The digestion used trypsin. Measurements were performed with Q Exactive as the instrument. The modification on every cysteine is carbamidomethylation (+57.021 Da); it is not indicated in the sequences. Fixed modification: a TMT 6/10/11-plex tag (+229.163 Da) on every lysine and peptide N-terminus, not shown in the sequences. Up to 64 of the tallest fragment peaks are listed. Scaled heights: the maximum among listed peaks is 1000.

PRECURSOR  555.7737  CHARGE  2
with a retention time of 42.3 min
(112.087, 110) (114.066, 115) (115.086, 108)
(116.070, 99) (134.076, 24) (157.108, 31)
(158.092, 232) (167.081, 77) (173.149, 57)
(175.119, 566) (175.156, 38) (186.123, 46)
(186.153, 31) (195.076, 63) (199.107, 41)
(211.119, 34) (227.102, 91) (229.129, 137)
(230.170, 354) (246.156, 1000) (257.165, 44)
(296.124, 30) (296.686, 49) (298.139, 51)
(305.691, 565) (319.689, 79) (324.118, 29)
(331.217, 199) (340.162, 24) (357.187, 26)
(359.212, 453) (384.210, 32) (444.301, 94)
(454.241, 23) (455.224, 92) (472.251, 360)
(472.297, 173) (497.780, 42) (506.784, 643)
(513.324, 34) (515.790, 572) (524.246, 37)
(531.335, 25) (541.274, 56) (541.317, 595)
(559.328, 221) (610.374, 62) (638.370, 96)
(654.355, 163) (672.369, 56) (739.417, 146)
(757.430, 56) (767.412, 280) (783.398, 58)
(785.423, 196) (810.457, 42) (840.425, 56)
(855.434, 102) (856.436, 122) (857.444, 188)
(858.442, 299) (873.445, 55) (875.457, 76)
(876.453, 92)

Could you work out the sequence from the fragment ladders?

The precursor at m/z 555.7737, charge 2+, has a neutral mass of 1109.533 Da.

y series | from C-terminus | start H2O + H+ (19.018):
y1 175.119: +156.101 = R
y2 246.156: +71.037 = A
y4 472.251: +226.095 = a gap, perhaps E + P
MH+ minus the last y ion: 638.29 = an unassigned stretch

Stepping through the b ions from the N-terminus, beginning from a proton (1.007):
b1 359.212: +358.205 = E with the terminal +229.16
b2 472.297: +113.085 = L/I

From b 472.297, y 472.251 and the neutral mass: 167.00 = S(+79.97)

These steps get as far as ELS[Phospho]{226.095}AR, leaving the gaps open. I and L are not distinguished.

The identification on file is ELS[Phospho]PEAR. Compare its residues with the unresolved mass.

Gap 226.095 -> PE (226.095)
Peptide mass: 1109.532 Da (calculated).

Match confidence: 0.99
What each peak is: 175.119 y1, 246.156 y2, 472.251 y4, 359.212 b1, 472.297 b2, 157.108 y1-18, 158.092 y1-17, 229.129 y2-17, 357.187 y3-18, 454.241 y4-18, 455.224 y4-17, 541.274 y5-98, 654.355 y6-98, 541.317 b3-98, 638.370 b4-98, 767.412 b5-98, 331.217 a1, 444.301 a2, 506.784 precursor-98^2, 199.107 PE-28 internal, 227.102 PE internal, 298.139 PEA internal, 112.087 Imm-R-17, 230.170 intact tag